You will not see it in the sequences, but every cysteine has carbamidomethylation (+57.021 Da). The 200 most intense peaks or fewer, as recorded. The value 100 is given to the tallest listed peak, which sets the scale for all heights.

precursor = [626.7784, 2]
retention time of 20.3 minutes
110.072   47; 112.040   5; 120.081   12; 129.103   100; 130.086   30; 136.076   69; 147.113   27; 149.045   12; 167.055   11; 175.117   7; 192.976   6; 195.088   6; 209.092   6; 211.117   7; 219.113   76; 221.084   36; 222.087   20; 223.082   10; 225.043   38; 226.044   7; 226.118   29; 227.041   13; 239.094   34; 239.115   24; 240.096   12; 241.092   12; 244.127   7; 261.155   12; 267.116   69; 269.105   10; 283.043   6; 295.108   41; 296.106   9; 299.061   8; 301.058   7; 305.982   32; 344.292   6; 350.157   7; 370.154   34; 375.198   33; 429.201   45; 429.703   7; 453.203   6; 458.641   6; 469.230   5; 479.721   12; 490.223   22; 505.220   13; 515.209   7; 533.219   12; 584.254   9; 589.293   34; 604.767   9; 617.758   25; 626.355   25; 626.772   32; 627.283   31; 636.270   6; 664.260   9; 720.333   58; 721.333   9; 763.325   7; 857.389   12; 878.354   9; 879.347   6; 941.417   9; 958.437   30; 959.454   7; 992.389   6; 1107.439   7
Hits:
#1 YMTHMVDNNK (near certain, 99%)
Elemental formula: C52H81N15O17S2 | Precursor mass error: +3.7 ppm | Cleavages seen: 8 of 9 | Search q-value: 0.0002 | Protein match: D-proline reductase proprotein prdA (prdA, Q17ZY9) | Protein positions: 530-539 | Species: Clostridioides difficile | Order not shown by the fragments: Y1-M2
Explained peaks:
imm(H) 110.07
y(1)-H2O 129.10
y(1)-NH3 130.09
imm(Y) 136.08
y(1) 147.11
internal TH-CO 211.12
internal TH 239.12
y(2)-NH3 244.13
y(2) 261.16
a(2) 267.12
internal HM 269.11
b(2) 295.11
internal MTH 370.15
y(3) 375.20
y(7)++ 429.20
y(7)++ iso1 429.70
y(8)++ 479.72
y(4) 490.22
a(4) 505.22
b(4)-H2O 515.21
b(4) 533.22
y(5) 589.29
precursor-H2O++ 617.76
precursor++ 626.77
b(5) 664.26
y(6) 720.33
y(6) iso1 721.33
b(6) 763.33
y(7) 857.39
b(7) 878.35
y(8)-NH3 941.42
y(8) 958.44
b(8) 992.39

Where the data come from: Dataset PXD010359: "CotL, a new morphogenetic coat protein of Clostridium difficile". Sample source (organism): Clostridioides difficile 630. Recorded for this sample: strain: 630; material: spores; extract: total spore proteins, urea 8 M. Digested with trypsin. Run on Q Exactive HF, fragmented with HCD.